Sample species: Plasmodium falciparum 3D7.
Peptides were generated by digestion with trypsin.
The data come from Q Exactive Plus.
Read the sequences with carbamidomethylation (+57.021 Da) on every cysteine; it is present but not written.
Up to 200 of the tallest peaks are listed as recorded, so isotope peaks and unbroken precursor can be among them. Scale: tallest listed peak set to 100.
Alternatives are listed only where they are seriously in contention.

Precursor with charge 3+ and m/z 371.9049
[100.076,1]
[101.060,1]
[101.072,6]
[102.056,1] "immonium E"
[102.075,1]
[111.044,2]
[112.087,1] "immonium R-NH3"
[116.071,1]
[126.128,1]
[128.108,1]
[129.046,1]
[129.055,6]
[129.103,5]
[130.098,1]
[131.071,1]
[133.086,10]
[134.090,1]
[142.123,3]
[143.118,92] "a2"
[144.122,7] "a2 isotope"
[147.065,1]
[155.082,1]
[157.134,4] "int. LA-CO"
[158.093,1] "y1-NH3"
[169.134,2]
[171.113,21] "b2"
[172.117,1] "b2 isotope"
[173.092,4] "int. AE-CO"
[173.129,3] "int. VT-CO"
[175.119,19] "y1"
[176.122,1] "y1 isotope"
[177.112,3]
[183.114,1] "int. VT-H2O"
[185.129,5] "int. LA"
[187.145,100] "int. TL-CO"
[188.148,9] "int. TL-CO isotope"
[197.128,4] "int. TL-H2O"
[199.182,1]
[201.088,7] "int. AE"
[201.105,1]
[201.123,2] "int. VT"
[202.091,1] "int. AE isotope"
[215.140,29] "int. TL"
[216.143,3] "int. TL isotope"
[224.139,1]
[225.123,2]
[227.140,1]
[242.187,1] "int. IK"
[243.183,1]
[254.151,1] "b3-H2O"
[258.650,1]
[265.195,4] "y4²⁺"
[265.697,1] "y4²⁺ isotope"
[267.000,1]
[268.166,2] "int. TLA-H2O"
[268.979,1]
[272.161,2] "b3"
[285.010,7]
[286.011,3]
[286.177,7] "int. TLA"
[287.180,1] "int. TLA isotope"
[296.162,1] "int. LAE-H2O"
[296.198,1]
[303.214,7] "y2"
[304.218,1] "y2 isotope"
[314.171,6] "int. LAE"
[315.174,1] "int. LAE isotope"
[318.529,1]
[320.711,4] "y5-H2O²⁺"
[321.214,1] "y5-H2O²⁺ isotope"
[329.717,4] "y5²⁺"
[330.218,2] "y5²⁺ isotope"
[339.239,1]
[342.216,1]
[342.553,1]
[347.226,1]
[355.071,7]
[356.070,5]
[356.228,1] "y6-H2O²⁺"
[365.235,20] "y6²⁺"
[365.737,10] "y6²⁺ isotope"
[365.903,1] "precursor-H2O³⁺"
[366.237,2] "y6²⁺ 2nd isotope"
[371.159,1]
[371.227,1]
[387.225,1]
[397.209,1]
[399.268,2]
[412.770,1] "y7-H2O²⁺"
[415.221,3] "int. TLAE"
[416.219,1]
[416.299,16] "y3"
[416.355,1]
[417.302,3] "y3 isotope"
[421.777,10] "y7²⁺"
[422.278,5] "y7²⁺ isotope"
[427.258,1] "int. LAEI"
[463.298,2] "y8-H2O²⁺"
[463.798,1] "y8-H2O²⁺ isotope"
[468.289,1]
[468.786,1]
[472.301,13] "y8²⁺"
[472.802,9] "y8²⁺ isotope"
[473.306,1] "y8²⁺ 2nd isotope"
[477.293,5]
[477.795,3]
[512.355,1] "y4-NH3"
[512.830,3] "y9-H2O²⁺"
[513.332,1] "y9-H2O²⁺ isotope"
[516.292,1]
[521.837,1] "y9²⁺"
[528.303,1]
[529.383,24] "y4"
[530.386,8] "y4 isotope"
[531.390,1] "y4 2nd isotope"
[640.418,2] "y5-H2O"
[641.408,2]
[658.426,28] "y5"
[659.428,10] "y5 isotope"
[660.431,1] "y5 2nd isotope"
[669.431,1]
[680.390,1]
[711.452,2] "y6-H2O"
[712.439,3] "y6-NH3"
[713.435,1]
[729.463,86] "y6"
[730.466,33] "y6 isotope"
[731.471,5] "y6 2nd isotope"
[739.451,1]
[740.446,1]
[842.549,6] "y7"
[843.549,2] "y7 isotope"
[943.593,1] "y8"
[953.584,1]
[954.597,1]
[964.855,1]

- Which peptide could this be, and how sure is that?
  * AVTLAEIIKR (confidence 99%)

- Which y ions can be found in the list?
  y1, y2, y3, y4, y5, y6, y7, y8 and y9.

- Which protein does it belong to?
  DNA/RNA-binding protein ALBA1 (ALBA1, Q8IAX8), residues 52 to 61.

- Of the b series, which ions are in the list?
  b2 and b3.